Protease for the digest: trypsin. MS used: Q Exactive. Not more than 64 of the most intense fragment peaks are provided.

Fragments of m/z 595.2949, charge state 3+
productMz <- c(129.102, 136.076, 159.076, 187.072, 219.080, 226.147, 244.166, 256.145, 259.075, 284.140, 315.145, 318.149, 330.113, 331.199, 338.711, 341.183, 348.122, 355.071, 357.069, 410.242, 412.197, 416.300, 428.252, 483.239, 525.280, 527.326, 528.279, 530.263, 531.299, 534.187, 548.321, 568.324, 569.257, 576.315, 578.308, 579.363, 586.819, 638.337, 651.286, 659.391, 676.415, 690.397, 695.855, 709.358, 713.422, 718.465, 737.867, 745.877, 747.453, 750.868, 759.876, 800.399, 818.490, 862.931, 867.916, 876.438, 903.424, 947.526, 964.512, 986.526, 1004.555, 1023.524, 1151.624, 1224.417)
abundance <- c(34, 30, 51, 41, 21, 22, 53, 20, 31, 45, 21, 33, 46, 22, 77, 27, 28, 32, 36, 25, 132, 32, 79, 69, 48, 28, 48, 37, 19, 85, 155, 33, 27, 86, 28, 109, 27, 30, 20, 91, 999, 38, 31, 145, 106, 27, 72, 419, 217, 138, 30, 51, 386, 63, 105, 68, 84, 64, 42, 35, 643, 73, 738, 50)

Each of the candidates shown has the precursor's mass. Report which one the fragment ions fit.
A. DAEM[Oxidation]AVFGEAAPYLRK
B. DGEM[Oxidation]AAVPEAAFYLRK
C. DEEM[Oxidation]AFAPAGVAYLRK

Answer: A

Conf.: near certain, 99%
Interpreted peaks: 129.102 (y1-H2O) | 136.076 (Y immonium) | 159.076 (a2) | 187.072 (b2) | 219.080 (M[Oxidation]A internal) | 318.149 (M[Oxidation]AV internal) | 330.113 (AEM[Oxidation]-H2O internal) | 338.711 (y5 2+) | 348.122 (AEM[Oxidation] internal) | 416.300 (y3) | 534.187 (b5) | 569.257 (b6-CH4SO) | 576.315 (y10 2+) | 579.363 (y4) | 659.391 (y5-NH3) | 676.415 (y5) | 747.453 (y6) | 818.490 (y7) | 947.526 (y8) | 1004.555 (y9) | 1151.624 (y10)